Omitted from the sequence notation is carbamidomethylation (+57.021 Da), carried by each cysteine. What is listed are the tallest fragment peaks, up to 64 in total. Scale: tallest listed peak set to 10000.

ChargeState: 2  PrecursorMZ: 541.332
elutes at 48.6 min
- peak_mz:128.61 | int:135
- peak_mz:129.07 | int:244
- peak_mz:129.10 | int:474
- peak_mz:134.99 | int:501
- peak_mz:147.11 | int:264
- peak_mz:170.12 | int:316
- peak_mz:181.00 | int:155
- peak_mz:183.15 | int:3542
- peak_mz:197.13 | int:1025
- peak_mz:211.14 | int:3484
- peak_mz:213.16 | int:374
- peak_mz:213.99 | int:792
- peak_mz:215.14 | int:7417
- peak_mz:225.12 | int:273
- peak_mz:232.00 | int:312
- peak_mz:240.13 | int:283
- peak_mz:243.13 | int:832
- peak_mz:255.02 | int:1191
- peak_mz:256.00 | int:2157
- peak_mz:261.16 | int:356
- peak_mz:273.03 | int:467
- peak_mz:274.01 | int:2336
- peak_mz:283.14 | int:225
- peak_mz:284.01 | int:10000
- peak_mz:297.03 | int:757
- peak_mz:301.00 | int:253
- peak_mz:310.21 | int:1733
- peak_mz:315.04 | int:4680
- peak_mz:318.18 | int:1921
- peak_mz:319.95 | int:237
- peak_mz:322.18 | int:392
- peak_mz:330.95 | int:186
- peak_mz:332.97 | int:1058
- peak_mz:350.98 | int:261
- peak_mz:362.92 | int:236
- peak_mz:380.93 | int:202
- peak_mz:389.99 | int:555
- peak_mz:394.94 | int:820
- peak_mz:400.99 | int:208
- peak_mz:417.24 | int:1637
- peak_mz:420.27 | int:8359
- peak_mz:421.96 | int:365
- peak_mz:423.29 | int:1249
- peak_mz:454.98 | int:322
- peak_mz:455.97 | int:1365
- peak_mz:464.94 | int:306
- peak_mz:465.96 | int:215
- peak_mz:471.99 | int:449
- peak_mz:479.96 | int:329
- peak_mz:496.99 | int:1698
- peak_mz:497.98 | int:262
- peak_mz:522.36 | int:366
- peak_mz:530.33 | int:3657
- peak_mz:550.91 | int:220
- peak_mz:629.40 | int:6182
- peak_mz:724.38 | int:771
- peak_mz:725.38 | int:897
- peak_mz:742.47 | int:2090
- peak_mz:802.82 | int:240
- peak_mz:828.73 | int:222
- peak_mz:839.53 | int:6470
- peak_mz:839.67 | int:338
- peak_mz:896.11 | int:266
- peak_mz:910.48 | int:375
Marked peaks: y1 at 147.11, y2 at 261.16, y3 at 318.18, y4 at 417.24, y5 at 530.33, y6 at 629.40, y7 at 742.47, y8 at 839.53, y8^2+ at 420.27, b2 at 243.13, y1-H2O at 129.10, b2-H2O at 225.12, b3-H2O at 322.18, a2 at 215.14, internal-IP-CO at 183.15, internal-IP at 211.14, internal-LV at 213.16, internal-PLV at 310.21, internal-IPLV at 423.29, internal-PLVLV at 522.36
Proposed sequence: EIPLVLVGNK
Probability correct: 99%
Theoretical neutral mass: 1080.6543 Da
Share of listed intensity explained: 57%
Cleavages seen: 8 of 9

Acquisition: organism=Homo sapiens. The spectra were recorded with HCD fragmentation.